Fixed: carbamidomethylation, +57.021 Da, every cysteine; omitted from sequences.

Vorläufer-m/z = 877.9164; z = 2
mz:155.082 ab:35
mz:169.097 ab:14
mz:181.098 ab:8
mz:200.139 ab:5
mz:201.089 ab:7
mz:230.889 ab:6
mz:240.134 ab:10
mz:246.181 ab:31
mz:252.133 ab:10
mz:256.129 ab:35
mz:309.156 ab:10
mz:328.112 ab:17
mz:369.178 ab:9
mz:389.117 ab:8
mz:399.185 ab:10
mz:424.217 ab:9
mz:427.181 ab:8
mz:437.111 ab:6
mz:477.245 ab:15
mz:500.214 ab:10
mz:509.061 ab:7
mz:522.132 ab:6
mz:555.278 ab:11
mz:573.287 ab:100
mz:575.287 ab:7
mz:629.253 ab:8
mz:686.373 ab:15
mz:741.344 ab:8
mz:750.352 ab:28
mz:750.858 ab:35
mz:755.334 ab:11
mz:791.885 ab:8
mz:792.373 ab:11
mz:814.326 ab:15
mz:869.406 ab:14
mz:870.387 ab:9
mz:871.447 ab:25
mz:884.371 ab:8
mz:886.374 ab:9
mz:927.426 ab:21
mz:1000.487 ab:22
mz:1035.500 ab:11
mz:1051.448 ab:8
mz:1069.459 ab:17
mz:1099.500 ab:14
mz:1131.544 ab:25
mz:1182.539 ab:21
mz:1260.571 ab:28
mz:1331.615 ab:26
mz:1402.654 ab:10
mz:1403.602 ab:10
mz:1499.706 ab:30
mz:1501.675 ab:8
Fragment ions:
* 155.082 = b2
* 169.097 = internal PA
* 240.134 = internal PAA
* 246.181 = y2
* 256.129 = b3
* 328.112 = internal PDD
* 369.178 = internal PAAE
* 424.217 = b5
* 427.181 = internal PDDV
* 477.245 = b6-H2O
* 500.214 = internal PAAEM
* 555.278 = y5-H2O
* 573.287 = y5
* 686.373 = y6
* 741.344 = y14-H2O++
* 750.352 = y14++
* 750.858 = y14++ iso1
* 755.334 = b8
* 791.885 = y15-H2O++
* 792.373 = y15-NH3++
* 869.406 = parent-NH3++
* 871.447 = y8
* 884.371 = b9
* 1000.487 = y9
* 1051.448 = b11-H2O
* 1069.459 = b11
* 1131.544 = y10
* 1182.539 = b12
* 1260.571 = y11
* 1331.615 = y12
* 1402.654 = y13
* 1499.706 = y14
Best match: PGTPAAEMEGQIPDDVK
Reliability: 99%
Modifications: none
Precursor error: -0.6 ppm
Cleavages seen: 11 of 16
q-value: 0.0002
Organism: Aquifex aeolicus
Observed mass: 1753.818 Da
Stretches of unproven order: P1-G2, G10-Q11, P13-D15, V16-K17

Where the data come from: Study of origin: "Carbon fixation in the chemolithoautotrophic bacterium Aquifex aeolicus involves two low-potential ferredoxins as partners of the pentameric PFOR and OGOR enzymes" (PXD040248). Sample from Aquifex aeolicus. Recorded for this sample: strain: VF5; material: cells; medium: SME mineral medium with thiosulfate under H2/CO2; time: late exponential phase; extract: total protein extract (5% SDS), S-Trap digestion. Cleaved with trypsin. The measurements used Q Exactive as the mass spectrometer and HCD for fragmentation.